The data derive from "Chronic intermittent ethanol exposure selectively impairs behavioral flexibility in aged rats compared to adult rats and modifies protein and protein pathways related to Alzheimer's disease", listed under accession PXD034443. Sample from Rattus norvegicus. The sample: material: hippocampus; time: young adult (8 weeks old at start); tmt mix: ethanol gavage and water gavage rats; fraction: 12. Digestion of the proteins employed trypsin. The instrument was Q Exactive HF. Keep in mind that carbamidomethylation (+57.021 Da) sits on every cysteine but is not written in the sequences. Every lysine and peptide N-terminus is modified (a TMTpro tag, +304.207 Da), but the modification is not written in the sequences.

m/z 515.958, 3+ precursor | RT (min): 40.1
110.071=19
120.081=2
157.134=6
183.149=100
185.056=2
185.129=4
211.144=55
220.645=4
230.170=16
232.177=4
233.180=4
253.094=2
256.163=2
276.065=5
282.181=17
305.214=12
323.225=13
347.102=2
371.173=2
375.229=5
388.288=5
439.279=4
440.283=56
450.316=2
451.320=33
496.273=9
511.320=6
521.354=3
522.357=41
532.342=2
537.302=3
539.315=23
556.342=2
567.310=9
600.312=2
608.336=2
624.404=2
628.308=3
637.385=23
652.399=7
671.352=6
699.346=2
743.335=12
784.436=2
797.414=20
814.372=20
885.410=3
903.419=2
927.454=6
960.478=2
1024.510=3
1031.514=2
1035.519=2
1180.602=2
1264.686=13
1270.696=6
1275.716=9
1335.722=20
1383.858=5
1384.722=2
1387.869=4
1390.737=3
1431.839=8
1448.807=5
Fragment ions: 451.320 (y1), 522.357 (y2), 637.385 (y3), 797.414 (y4), 960.478 (y5), 1031.514 (y6), 1024.510 (b6), 305.214 (whole tag)
Call: PLAYCDAK
How sure: secure
Modifications: only the fixed ones
Elemental formula: C57[13C]14H114N12[15N]4O19S
Backbone bonds with an ion: 6 of 7
Precursor neutral mass: 1544.852 Da
Order not fixed by the main ion series: P1-L2